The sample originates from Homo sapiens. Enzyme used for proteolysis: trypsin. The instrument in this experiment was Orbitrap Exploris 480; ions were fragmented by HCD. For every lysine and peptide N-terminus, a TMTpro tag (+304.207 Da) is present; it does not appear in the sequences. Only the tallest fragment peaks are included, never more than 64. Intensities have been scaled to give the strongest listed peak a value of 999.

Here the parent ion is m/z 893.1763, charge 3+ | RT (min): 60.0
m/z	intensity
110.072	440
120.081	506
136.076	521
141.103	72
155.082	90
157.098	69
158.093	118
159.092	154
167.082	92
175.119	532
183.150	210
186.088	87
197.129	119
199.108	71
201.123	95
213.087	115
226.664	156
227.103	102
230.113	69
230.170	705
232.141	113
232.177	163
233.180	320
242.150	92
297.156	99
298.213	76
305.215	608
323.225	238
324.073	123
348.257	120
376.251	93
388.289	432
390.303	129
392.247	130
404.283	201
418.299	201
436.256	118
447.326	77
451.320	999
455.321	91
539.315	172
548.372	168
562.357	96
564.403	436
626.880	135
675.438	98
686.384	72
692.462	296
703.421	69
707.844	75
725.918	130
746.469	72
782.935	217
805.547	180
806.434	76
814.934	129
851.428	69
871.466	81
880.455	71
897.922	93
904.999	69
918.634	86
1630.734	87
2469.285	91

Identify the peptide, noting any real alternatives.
{"SKLWEM[Oxidation]DNMLIQIK": "95%"}

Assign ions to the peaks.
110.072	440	none
120.081	506	none
136.076	521	none
141.103	72	none
155.082	90	none
157.098	69	none
158.093	118	none
159.092	154	imm(W)
167.082	92	none
175.119	532	none
183.150	210	none
186.088	87	none
197.129	119	none
199.108	71	none
201.123	95	none
213.087	115	none
226.664	156	none
227.103	102	none
230.113	69	none
230.170	705	none
232.141	113	none
232.177	163	none
233.180	320	none
242.150	92	none
297.156	99	none
298.213	76	none
305.215	608	tag ion
323.225	238	none
324.073	123	none
348.257	120	none
376.251	93	none
388.289	432	none
390.303	129	none
392.247	130	b1
404.283	201	none
418.299	201	none
436.256	118	none
447.326	77	none
451.320	999	y1
455.321	91	none
539.315	172	none
548.372	168	none
562.357	96	b4^2
564.403	436	y2
626.880	135	b5^2
675.438	98	y3-NH3
686.384	72	none
692.462	296	y3
703.421	69	none
707.844	75	none
725.918	130	none
746.469	72	none
782.935	217	none
805.547	180	y4
806.434	76	none
814.934	129	b8^2
851.428	69	none
871.466	81	none
880.455	71	b9^2
897.922	93	none
904.999	69	none
918.634	86	y5
1630.734	87	none
2469.285	91	none

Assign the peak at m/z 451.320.
At m/z 451.320: y1, corresponding to the last residue (K), charge 1+.